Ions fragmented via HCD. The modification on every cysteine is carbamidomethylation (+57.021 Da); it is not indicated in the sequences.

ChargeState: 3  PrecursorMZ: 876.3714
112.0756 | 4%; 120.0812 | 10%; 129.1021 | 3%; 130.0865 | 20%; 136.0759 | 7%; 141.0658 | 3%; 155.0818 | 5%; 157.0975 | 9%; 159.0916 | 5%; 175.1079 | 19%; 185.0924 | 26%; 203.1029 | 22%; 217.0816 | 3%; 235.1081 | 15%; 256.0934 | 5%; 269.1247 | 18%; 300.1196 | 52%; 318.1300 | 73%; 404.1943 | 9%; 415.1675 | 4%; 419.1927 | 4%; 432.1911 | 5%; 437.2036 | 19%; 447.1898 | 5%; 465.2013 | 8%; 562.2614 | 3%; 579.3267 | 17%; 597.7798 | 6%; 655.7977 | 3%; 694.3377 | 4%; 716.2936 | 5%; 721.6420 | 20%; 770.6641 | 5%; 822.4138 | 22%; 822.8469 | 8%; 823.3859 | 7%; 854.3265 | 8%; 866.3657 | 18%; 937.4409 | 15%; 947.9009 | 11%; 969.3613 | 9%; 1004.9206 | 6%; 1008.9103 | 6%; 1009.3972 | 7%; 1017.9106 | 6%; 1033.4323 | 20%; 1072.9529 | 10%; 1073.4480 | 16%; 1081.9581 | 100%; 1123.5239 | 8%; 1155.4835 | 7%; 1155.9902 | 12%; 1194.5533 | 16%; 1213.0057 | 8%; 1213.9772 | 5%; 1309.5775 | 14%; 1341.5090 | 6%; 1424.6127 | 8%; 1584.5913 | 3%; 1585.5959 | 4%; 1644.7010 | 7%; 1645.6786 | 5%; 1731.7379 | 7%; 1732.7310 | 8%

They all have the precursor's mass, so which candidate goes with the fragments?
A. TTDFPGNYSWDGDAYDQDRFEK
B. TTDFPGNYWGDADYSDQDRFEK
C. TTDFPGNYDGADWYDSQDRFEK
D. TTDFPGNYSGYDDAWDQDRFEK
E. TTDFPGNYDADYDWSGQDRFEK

Result: D, TTDFPGNYSGYDDAWDQDRFEK. Matched b and y ion counts: 17 for A, 15 for B, 14 for C, 21 for D and 14 for E.

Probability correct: 99%
Fragment annotation:
m/z 120.0812: imm(F)
m/z 129.1021: y1-H2O
m/z 130.0865: y1-NH3
m/z 136.0759: imm(Y)
m/z 155.0818: PG internal
m/z 159.0916: imm(W)
m/z 175.1079: a2
m/z 185.0924: b2-H2O
m/z 203.1029: b2
m/z 217.0816: TD internal
m/z 269.1247: PGN internal
m/z 300.1196: b3-H2O
m/z 318.1300: b3
m/z 432.1911: PGNY internal
m/z 437.2036: a4
m/z 447.1898: b4-H2O
m/z 465.2013: b4
m/z 579.3267: y4
m/z 597.7798: y9²⁺
m/z 716.2936: b7-NH3
m/z 770.6641: y19³⁺
m/z 822.4138: y6
m/z 822.8469: y13²⁺
m/z 866.3657: y14²⁺
m/z 937.4409: y7
m/z 947.9009: y15²⁺
m/z 1004.9206: y16²⁺
m/z 1033.4323: y17²⁺
m/z 1072.9529: y18-H2O²⁺
m/z 1073.4480: y18-NH3²⁺
m/z 1081.9581: y18²⁺
m/z 1123.5239: y8
m/z 1155.4835: y19²⁺
m/z 1155.9902: y19²⁺ iso1
m/z 1194.5533: y9
m/z 1213.0057: y20²⁺
m/z 1309.5775: y10
m/z 1424.6127: y11
m/z 1644.7010: y13
m/z 1731.7379: y14
m/z 1732.7310: y14 iso1